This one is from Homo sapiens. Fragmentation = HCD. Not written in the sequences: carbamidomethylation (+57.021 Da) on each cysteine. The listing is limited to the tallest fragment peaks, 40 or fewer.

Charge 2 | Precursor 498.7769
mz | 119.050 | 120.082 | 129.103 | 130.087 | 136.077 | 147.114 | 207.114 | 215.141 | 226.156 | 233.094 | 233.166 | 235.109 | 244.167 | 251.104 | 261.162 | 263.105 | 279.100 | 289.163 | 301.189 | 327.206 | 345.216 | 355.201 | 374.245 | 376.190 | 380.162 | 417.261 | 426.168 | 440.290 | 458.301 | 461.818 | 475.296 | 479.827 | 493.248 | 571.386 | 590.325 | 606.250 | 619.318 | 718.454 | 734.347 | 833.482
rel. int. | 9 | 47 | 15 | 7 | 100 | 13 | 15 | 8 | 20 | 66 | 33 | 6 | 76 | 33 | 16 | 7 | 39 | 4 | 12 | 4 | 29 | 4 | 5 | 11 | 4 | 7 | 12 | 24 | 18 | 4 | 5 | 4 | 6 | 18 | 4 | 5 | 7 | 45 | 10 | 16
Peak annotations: 120.082 Imm-F, 129.103 y1-H2O, 130.087 y1-NH3, 136.077 Imm-Y, 147.114 y1, 215.141 IT internal, 226.156 y2-H2O, 233.166 FI-CO internal, 235.109 DF-CO internal, 244.167 y2, 251.104 a2, 261.162 FI internal, 263.105 DF internal, 279.100 b2, 327.206 y3-H2O, 345.216 y3, 374.245 FII internal, 376.190 DFI internal, 426.168 b3, 440.290 y4-H2O, 458.301 y4, 475.296 FIIT internal, 571.386 y5, 718.454 y6, 833.482 y7
Best hit: YDFIITPK (very strong, 99%)
Chemical formula: C49H73N9O13; Monoisotopic mass: 995.5328 Da; Intensity explained: 79%; Backbone bonds with an ion: 7 of 7; Protein's organism: Homo sapiens; Measured neutral mass: 995.539 Da; Order not fixed by the main ion series: none